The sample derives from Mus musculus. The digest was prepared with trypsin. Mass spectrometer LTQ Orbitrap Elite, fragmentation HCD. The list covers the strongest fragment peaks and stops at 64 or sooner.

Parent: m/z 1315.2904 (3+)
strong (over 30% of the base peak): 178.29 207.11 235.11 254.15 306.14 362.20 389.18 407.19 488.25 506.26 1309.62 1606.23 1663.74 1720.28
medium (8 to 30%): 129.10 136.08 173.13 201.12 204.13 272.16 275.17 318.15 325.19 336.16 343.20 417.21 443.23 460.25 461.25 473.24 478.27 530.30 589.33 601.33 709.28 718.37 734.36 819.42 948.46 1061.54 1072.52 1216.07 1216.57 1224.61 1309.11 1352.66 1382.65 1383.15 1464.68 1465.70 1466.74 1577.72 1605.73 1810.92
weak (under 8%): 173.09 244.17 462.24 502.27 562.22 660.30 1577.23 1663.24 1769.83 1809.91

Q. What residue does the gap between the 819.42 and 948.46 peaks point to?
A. Observed 129.04, residue mass 129.04, matched to glutamate (E).

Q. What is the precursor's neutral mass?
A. 3942.849 Da, where the mass equals 3 times (m/z − 1.00728).

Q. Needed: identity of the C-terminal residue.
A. Residue: lysine (K).

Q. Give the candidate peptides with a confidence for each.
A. {"AYATVIDGPEYFWC(+57.02)QFADSEKLQYLETEVQSAGK": "90%"}

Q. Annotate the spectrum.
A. 129.10 y1-H2O+; 136.08 Y immonium; 173.09 y4-NH3++; 173.13 internal TV-CO; 201.12 internal TV; 204.13 y2+; 207.11 a2+; 235.11 b2+; 254.15 internal ATV-H2O; 272.16 internal ATV; 275.17 y3+; 306.14 b3+; 318.15 internal YAT-H2O; 336.16 internal YAT; 362.20 y4+; 389.18 b4-H2O+; 407.19 b4+; 473.24 y5-NH3+; 478.27 a5+; 488.25 b5-H2O+; 506.26 b5+; 589.33 y6+; 601.33 b6-H2O+; 718.37 y7+; 734.36 b7+; 819.42 y8+; 948.46 y9+; 1061.54 y10+; 1216.07 y21++; 1216.57 y21++ iso1; 1224.61 y11+; 1309.11 y22++; 1309.62 parent-NH3+++; 1352.66 y12+; 1382.65 y23++; 1577.23 y26++; 1605.73 y27++; 1663.24 y28++; 1809.91 y16+; 1810.92 y16+ iso1

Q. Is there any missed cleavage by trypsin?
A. Missed cleavage count: 1; located after K21.

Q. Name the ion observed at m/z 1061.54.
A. m/z: 1061.54 | Ion: y10+ | Description: the last 10 residues (LETEVQSAGK), charge 1+